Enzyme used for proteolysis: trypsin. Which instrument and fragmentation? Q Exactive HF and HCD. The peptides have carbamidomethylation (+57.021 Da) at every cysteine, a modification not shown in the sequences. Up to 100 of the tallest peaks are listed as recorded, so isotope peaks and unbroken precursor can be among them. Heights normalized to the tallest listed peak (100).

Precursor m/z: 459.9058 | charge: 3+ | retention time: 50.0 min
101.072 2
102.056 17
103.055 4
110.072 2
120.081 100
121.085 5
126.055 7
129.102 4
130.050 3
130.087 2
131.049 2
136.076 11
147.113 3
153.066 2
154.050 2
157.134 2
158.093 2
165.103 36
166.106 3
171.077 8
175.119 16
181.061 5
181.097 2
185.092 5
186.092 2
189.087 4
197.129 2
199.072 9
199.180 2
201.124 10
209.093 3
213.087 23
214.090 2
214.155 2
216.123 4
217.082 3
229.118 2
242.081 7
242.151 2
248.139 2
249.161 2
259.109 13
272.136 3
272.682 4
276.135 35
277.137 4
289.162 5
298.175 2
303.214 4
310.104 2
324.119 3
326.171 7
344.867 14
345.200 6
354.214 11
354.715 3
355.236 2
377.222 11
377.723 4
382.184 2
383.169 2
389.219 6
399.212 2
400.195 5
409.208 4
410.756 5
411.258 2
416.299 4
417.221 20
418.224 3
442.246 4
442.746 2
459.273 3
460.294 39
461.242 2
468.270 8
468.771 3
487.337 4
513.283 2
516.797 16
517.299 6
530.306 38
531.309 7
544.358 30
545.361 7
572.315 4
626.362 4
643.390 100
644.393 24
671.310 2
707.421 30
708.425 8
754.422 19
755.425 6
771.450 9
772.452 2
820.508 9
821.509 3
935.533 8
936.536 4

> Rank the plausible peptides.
{"ESEPDIYGAIKR": "near certain"}

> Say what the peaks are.
175.119: y1; 303.214: y2; 416.299: y3; 487.337: y4; 544.358: y5; 272.682: y5(2+); 707.421: y6; 354.214: y6(2+); 820.508: y7; 410.756: y7(2+); 935.533: y8; 468.270: y8(2+); 516.797: y9(2+); 344.867: y9(3+); 217.082: b2; 158.093: y1-17; 572.315: y10-18(2+); 199.072: b2-18; 102.056: a1; 189.087: a2; 242.151: internal GAI; 326.171: internal PDI; 136.076: imm Y; 345.200: y9(3+)+i; 354.715: y6(2+)+i; 411.258: y7(2+)+i; 468.771: y8(2+)+i; 517.299: y9(2+)+i; 545.361: y5+i; 708.425: y6+i; 821.509: y7+i; 936.536: y8+i
Probable co-eluting peptide: FQLIQNR (2+), giving 276.135: b2; 289.162: y2; 389.219: b3; 417.221: y3; 530.306: y4; 643.390: y5; 771.450: y6